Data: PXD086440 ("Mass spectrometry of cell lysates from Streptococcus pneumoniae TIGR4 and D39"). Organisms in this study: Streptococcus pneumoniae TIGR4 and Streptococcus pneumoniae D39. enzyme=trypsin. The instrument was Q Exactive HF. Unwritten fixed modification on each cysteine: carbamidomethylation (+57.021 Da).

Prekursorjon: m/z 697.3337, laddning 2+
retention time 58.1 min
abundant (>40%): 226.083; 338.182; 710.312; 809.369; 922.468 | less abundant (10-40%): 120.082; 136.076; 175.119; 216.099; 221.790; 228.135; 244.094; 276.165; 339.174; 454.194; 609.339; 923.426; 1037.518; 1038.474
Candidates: {"ENLDLVQEDYR": "99%"}
Modifications: none
Molecular formula: C59H92N16O23
Calculated monoisotopic mass: 1392.6521 Da
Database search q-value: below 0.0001
Protein's organism: Streptococcus pneumoniae
Observed mass: 1392.653 Da
Residues whose order the peaks leave open: E1-N2, L3-D4, Q7-D9
Labelled peaks: 136.08 Y immonium, 175.12 y1, 216.10 a2, 226.08 b2-H2O, 228.14 int NL, 244.09 b2, 338.18 y2, 454.19 b4-H2O, 710.31 y5, 809.37 y6, 922.47 y7, 1038.47 b9-H2O